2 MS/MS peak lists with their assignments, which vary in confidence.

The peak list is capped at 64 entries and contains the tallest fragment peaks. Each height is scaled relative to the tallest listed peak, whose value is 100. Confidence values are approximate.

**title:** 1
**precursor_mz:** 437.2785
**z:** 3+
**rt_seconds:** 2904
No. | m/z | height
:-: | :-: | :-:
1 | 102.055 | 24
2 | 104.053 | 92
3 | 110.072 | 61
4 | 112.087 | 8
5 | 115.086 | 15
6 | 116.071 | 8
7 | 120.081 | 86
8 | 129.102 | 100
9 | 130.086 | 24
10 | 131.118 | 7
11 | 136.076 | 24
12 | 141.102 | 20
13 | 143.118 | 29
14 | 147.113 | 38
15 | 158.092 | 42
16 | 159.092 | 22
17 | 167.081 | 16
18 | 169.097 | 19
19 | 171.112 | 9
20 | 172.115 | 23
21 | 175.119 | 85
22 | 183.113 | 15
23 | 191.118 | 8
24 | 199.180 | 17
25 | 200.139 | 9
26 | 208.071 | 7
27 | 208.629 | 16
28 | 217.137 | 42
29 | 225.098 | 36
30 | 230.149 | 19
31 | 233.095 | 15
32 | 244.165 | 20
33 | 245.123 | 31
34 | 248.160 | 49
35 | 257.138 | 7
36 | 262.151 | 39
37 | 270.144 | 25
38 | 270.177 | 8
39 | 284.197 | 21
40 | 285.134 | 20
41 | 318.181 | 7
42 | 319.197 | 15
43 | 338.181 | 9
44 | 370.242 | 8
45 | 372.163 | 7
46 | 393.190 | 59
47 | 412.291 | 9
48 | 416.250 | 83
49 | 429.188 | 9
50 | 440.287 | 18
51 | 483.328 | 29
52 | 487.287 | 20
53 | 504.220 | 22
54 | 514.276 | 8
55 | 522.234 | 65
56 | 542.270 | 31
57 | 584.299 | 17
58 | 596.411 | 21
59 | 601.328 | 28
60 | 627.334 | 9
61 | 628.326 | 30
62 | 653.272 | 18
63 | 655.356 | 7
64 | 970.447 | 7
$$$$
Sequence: AKIIGLLNAPATK (prob. 50%) or AKLIGLLNAPATK (prob. 50%)
Mass alone cannot separate the I and L versions.
Identified fragments (top candidate): y1-H2O 129.102 | y4 416.250 | y2 248.160 | y1 147.113 | b5 483.328 | y6 601.328 | internal-PAT 270.144 | y1-NH3 130.086 | b6 596.411 | internal-IIG 284.197 | y5 487.287 | y2-H2O 230.149 | y6-NH3 584.299 | y4^2+ 208.629 | y3 319.197 | b2-NH3 183.113 | b2 200.139 | internal-KIIG 412.291 | y2-NH3^2+ 116.071
Likely also present: ISHFGLMEMSR (3+, m/z 436.55): y1 175.119 | y2 262.151 | b3 338.181 | y3 393.190 | y4 522.234 | b5 542.270 | y5 653.272 | b6 655.356 | y8 970.447

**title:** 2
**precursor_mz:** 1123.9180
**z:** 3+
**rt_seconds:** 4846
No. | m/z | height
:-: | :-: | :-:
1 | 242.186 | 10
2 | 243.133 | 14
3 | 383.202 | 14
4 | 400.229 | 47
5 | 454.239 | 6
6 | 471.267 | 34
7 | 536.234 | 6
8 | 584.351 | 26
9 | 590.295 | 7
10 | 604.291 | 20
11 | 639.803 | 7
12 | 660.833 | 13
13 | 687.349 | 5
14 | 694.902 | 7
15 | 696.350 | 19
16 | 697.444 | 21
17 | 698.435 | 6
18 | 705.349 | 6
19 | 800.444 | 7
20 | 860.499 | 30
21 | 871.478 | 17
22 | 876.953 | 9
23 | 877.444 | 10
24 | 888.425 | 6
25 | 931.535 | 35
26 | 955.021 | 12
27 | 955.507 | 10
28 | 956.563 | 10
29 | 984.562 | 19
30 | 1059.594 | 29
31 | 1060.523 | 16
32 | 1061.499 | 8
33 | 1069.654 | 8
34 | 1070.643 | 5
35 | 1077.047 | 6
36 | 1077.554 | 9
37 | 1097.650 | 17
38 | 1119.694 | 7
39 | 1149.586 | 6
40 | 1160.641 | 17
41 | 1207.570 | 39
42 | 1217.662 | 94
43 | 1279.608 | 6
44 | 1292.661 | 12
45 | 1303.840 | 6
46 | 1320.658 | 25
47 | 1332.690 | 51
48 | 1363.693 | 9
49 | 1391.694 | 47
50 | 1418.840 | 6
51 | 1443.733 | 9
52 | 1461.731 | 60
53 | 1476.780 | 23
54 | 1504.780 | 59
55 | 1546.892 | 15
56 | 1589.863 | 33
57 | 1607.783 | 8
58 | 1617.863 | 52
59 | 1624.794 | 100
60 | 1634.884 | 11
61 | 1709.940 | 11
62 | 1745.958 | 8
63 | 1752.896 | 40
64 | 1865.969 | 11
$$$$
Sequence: LEYDPNRTAFIALIKYEDGTQAYILAPQR (prob. 50%) or LEYDPNRTAFIALLKYEDGTQAYILAPQR (prob. 50%)
Mass alone cannot separate the I and L versions.
Identified fragments (top candidate): y14 1624.794 | y11 1217.662 | y13 1461.731 | b13 1504.780 | b14 1617.863 | y12 1332.690 | y3 400.229 | b12 1391.694 | y15 1752.896 | b10 1207.570 | y8 931.535 | y4 471.267 | a14 1589.863 | y7 860.499 | y9 1059.594 | y5 584.351 | b11 1320.658 | a13 1476.780 | b10^2+ 604.291 | b12^2+ 696.350 | y10 1160.641 | b2 243.133 | y3-NH3 383.202 | b11^2+ 660.833 | b16^2+ 955.021 | a11 1292.661 | y16 1865.969 | internal-IK 242.186 | b18^2+ iso1 1077.554 | y13-H2O 1443.733 | y15^2+ 876.953 | a12 1363.693 | y14-NH3 1607.783 | b15 1745.958 | internal-KYED 536.234 | b18^2+ 1077.047 | y4-NH3 454.239 | b7 888.425 | b12-H2O^2+ 687.349

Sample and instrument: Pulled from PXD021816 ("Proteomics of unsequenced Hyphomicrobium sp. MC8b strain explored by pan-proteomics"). Taxon: Hyphomicrobium sp. MC8b. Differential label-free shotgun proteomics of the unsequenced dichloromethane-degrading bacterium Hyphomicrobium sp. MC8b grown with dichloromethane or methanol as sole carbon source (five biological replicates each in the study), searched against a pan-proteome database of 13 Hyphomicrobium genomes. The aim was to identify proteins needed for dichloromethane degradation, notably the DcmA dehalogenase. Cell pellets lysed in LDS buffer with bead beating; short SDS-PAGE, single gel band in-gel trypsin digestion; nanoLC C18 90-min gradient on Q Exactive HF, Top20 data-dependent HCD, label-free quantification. Experimental condition: strain: MC8b; material: cells; medium: mineral minimal medium; time: exponential phase; genome: PRJEB40967. Enzyme used for proteolysis: trypsin. These spectra were measured on Q Exactive HF.